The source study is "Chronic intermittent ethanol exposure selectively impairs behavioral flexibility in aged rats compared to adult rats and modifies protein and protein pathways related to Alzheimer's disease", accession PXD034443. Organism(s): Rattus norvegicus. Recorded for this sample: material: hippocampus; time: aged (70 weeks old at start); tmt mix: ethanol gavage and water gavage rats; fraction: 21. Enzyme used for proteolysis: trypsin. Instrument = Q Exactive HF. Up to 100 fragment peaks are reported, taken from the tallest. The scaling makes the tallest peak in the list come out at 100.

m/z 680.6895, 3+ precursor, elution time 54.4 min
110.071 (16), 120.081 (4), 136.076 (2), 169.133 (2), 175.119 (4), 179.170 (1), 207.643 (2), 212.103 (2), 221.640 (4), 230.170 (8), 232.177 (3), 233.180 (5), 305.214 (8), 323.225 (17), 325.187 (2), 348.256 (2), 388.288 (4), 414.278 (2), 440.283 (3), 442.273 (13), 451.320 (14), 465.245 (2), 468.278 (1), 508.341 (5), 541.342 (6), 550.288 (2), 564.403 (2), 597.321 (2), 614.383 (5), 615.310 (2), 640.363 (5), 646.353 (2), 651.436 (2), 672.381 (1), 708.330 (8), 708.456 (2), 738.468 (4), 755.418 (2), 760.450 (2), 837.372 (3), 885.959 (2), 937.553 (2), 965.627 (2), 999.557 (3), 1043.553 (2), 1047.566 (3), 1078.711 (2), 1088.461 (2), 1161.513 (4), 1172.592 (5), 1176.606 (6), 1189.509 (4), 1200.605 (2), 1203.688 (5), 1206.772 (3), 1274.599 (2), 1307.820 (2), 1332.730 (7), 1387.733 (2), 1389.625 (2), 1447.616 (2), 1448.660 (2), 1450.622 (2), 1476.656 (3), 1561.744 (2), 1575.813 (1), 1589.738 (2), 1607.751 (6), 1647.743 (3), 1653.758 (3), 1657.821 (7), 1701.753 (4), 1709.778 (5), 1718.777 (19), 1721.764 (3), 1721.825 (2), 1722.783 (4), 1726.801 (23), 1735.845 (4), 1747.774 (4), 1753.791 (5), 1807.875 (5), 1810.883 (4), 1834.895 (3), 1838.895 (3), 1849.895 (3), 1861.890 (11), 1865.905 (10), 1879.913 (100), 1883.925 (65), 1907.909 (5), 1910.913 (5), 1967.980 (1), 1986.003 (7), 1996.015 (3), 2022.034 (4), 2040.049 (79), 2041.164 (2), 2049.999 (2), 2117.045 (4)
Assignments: nothing assigned
Putative peptide: no confident match